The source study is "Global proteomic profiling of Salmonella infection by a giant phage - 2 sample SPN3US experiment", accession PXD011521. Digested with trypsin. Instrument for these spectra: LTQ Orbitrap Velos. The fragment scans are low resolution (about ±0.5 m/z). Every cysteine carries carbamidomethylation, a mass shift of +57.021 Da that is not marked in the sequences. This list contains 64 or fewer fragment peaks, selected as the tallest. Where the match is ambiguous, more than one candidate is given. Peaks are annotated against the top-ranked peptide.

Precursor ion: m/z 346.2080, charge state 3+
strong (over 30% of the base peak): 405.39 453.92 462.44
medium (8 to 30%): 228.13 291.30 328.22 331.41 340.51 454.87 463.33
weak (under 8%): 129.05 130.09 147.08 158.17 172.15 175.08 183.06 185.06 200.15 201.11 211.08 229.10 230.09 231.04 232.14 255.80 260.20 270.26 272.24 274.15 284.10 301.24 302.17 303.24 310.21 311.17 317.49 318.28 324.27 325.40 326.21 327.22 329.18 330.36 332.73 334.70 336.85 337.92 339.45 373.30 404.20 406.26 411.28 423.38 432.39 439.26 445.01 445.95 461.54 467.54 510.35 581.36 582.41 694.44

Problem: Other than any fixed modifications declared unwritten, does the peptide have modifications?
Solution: Negative.

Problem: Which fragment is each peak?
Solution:
- y1, 147.08
- y3, 373.30
- y4, 510.35
- y5, 581.36
- y5 2+, 291.30
- y7 2+, 405.39
- y8 2+, 462.44
- b2, 228.13
- a2, 200.15
- precursor-H2O 3+, 340.51
- y5 iso1, 582.41

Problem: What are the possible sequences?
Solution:
* LNDIAHLLK [almost certain]